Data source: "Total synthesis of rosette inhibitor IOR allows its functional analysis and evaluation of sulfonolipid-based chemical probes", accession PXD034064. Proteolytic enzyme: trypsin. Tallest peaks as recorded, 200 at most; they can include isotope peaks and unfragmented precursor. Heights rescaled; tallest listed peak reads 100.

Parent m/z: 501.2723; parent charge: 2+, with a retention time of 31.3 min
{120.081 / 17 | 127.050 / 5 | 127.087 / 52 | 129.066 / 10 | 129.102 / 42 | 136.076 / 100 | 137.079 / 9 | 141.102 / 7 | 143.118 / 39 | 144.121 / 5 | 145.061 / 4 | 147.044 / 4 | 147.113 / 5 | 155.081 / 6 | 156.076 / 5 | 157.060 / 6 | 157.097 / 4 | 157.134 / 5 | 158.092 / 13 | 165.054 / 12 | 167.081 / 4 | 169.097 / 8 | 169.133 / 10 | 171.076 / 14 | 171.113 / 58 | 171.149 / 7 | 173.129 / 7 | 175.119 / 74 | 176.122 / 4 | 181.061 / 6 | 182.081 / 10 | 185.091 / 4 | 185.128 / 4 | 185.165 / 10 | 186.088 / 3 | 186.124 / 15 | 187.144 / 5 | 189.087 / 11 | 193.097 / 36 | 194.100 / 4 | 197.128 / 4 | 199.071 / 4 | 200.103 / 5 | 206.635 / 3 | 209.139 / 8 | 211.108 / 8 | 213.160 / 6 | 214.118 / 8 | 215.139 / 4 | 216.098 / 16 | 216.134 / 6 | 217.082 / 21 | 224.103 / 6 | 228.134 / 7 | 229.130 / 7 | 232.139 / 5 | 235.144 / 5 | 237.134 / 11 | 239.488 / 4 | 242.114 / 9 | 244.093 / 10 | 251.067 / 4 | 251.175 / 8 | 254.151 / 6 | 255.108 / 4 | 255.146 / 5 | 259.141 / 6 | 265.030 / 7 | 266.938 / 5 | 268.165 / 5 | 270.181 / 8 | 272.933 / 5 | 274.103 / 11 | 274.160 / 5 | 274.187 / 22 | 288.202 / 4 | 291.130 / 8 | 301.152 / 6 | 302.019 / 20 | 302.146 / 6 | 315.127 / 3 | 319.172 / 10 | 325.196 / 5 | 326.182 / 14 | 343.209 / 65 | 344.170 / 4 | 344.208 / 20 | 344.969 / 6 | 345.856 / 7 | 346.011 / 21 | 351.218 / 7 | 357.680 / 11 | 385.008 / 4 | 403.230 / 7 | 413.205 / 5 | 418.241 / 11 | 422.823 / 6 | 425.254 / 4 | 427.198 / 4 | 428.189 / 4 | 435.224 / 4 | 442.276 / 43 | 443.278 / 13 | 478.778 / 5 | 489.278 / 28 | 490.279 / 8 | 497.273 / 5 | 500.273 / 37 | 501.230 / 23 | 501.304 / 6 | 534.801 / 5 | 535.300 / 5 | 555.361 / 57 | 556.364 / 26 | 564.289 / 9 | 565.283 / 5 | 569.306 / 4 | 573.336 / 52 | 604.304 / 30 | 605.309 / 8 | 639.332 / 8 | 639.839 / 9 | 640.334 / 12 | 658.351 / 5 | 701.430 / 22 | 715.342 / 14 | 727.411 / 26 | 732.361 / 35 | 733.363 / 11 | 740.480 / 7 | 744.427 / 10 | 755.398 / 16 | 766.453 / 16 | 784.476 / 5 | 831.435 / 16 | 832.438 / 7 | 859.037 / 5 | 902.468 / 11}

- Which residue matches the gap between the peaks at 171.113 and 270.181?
  The residue mass of valine (V) is 99.068, which matches the gap of 99.068.

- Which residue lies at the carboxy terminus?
  It is arginine (R).

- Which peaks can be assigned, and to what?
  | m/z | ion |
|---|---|
| 175.119 | y1 +R |
| 232.139 | y2 +G |
| 319.172 | y3 +S |
| 418.241 | y4 +V |
| 489.278 | y5 +A |
| 604.304 | y6 +D |
| 732.361 | y7 +Q |
| 831.435 | y8 +V |
| 902.468 | y9 +A |
| 171.113 | b2 +VA |
| 270.181 | b3 +V |
| 158.092 | y1-NH3 |
| 302.146 | y3-NH3 |
| 715.342 | y7-NH3 |
| 357.680 | y7-H2O++ |
| 143.118 | a2 |
| 315.127 | QDA internal |
| 144.121 | a2 isotope |
| 176.122 | y1 isotope |
| 490.279 | y5 isotope |
| 605.309 | y6 isotope |
| 733.363 | y7 isotope |
| 832.438 | y8 isotope |

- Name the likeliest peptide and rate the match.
  #1 VAVQDAVSGR (99%)

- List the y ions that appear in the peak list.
  y1, y2, y3, y4, y5, y6, y7, y8 and y9.